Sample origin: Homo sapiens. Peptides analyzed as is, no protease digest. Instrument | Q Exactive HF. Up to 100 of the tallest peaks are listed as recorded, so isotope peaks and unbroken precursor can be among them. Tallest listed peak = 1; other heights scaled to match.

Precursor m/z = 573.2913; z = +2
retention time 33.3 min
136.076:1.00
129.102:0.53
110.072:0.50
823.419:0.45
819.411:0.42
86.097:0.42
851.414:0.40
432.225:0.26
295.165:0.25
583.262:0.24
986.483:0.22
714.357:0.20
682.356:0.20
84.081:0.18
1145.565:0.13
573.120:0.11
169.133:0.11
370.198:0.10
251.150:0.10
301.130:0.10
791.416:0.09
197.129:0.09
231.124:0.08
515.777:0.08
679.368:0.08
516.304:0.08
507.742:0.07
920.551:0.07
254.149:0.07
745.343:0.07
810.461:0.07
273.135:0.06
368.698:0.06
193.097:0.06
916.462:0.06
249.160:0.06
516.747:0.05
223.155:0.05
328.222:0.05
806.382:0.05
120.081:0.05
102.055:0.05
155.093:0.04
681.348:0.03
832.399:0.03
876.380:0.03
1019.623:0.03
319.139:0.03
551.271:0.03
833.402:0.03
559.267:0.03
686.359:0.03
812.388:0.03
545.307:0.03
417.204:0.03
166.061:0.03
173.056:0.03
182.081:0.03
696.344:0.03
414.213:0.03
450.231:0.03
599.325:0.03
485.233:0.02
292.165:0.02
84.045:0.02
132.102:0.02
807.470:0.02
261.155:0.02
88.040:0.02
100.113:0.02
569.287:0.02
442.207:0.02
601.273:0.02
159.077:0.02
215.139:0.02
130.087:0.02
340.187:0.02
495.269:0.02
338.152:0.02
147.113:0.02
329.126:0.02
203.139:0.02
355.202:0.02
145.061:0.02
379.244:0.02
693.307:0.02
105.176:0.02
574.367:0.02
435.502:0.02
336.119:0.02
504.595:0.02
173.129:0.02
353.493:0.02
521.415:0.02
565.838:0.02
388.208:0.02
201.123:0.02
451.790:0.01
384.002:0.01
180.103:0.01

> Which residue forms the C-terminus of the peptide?
Leucine or isoleucine (L/I)

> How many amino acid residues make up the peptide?
Peptide length = 9 residues.

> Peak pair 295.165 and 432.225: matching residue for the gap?
The distance between the peaks is 137.060, which fits the residue mass of histidine (H), 137.059.

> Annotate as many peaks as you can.
136.08 [immonium Y], 110.07 [immonium H], 823.42 [a7], 86.10 [immonium L/I], 851.41 [b7], 432.23 [y3], 295.17 [y2], 583.26 [b5-H2O], 714.36 [b6], 84.08 [immonium K-NH3], 251.15 [internal HI], 301.13 [internal HY], 515.78 [y8++], 516.30 [internal KHIH], 507.74 [b8++], 810.46 [y6], 273.14 [internal HY-CO], 223.16 [internal HI-CO], 551.27 [internal HIHY], 686.36 [a6], 545.31 [y4], 417.20 [b7-H2O++], 173.06 [b2], 696.34 [b6-H2O], 414.21 [y3-H2O], 292.17 [internal YK], 132.10 [y1], 88.04 [a1], 601.27 [b5], 145.06 [a2], 379.24 [internal KHI], 336.12 [b3], 388.21 [internal HIH]

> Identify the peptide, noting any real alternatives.
DGYKHIHYI (0.99)